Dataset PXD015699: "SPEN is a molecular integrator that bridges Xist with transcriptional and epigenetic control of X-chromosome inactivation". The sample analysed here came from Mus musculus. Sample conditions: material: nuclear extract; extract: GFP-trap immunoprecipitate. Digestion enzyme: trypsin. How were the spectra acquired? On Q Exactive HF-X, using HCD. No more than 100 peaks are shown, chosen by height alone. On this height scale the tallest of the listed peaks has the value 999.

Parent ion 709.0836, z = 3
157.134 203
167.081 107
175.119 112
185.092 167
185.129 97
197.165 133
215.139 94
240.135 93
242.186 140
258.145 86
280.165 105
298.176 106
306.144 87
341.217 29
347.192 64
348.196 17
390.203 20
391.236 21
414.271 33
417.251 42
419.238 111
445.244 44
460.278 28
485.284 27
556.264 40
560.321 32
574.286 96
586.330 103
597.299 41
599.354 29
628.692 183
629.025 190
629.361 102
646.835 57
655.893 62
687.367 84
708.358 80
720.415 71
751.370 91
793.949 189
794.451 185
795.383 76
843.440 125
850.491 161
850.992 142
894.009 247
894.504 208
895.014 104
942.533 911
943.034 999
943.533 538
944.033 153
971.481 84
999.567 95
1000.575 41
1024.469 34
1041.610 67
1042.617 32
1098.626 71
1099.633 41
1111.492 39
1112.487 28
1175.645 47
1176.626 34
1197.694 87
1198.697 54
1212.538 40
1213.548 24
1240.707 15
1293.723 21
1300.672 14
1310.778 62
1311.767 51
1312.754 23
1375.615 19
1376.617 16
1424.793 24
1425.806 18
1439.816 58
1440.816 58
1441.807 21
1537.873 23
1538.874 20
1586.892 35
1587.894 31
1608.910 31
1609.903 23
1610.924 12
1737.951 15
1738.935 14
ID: KIPSLFEIVVRPTGQLAEK, high
Monoisotopic mass: 2124.2307 Da; Mass error: -0.8 ppm; Cleavages seen: 11 of 18; Taxon: Mus musculus
Peaks accounted for: 157.13 is internal LA-CO | 167.08 is internal PS-H2O | 185.09 is internal PS | 185.13 is internal LA | 242.19 is b2+ | 258.15 is y2-H2O+ | 280.17 is internal IPS-H2O | 298.18 is internal IPS | 347.19 is y3+ | 348.20 is y3+ isotope | 390.20 is internal LFE | 445.24 is internal PSLF | 460.28 is y4+ | 574.29 is internal PSLFE | 599.35 is y11++ | 628.69 is y17+++ | 629.03 is y17+++ isotope | 629.36 is y17+++ 2nd isotope | 655.89 is y12++ | 687.37 is internal PSLFEI | 720.42 is y13++ | 793.95 is y14++ | 794.45 is y14++ isotope | 850.49 is y15++ | 850.99 is y15++ isotope | 894.01 is y16++ | 894.50 is y16++ isotope | 942.53 is y17++ | 943.03 is y17++ isotope | 943.53 is y17++ 2nd isotope | 944.03 is y17++ 3rd isotope | 999.57 is y9+ | 1000.58 is y9+ isotope | 1098.63 is y10+ | 1099.63 is y10+ isotope | 1197.69 is y11+ | 1198.70 is y11+ isotope | 1310.78 is y12+ | 1439.82 is y13+ | 1440.82 is y13+ isotope | 1441.81 is y13+ 2nd isotope | 1586.89 is y14+ | 1587.89 is y14+ isotope